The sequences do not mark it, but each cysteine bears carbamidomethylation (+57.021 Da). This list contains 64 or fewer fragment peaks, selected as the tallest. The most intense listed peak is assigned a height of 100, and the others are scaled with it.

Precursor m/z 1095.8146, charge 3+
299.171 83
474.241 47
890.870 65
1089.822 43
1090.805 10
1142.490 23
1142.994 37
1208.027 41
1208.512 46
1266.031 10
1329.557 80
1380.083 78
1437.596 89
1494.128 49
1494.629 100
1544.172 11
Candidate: QAVLDTGADMGIAFDGDFDRCFFFDNQGR 90%
Monoisotopic mass: 3284.4291 Da | Precursor mass error: -2.2 ppm | Share of listed intensity explained: 91% | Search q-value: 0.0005 | Protein's organism: Pseudomonas putida | Order not fixed by the main ion series: Q1-V3, G7-D9, G11-D15, G16-D25, N26-R29
Fragment assignments:
299.171 b3
474.241 y4
890.870 y14 2+
1089.822 precursor-H2O 3+
1142.490 y19 2+
1142.994 y19 2+ isotope
1208.027 y20 2+
1329.557 y23 2+
1380.083 y24 2+
1437.596 y25 2+
1494.128 y26 2+
1494.629 y26 2+ isotope

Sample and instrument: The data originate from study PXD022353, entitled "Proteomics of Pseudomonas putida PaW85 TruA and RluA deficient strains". The sample was taken from Pseudomonas putida KT2440. Sample details: strain: PaW85 (KT2440 isogenic); material: whole cells; genotype: rluA deletion; medium: M9 glucose + casamino acids; time: mid-log phase. Digest: trypsin. Run on LTQ Orbitrap XL.